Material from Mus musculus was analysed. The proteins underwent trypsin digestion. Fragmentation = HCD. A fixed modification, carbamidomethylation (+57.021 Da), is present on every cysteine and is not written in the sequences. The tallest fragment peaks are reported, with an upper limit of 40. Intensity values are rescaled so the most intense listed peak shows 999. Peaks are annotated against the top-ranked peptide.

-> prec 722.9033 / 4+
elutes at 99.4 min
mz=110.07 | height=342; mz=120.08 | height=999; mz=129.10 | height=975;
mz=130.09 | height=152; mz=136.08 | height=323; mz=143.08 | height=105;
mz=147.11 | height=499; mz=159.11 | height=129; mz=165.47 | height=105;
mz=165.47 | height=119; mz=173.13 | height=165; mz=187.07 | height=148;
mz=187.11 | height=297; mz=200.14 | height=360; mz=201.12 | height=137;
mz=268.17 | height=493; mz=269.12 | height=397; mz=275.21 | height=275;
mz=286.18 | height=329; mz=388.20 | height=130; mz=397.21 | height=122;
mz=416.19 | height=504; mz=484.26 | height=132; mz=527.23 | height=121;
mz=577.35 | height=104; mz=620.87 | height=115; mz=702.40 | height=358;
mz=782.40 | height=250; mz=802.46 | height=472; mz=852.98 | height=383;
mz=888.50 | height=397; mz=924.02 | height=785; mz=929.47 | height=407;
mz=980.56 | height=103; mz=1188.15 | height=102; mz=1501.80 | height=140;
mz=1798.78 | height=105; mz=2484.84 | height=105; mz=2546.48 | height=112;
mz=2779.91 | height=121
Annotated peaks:
ion	m/z
imm F	120.08
y1-H2O+	129.10
y1-NH3+	130.09
imm Y	136.08
AA internal	143.08
y1+	147.11
a2+	159.11
SL-CO internal	173.13
b2+	187.11
AK internal	200.14
SL internal	201.12
b3-H2O+	268.17
PGN internal	269.12
y2+	275.21
b3+	286.18
PGNF internal	416.19
y10++	577.35
y11++	620.87
y12++	702.40
b8+	782.40
y14++	802.46
y15++	852.98
y16++	888.50
y17++	924.02
b9+	929.47
y18++	980.56
y22++	1188.15
Sequences that fit:
- VSVVEPGNFIAATSLYSPERIQAIAKK	confident
PTMs: none
Chemical formula: C131H214N34O39
Intensity explained: 84%
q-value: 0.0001
Protein match: D-beta-hydroxybutyrate dehydrogenase, mitochondrial (Bdh1, Q80XN0)
Species: Mus musculus
Residues whose order the peaks leave open: V1-S2, V4-E5, P6-N8, S14-L15, P18-A25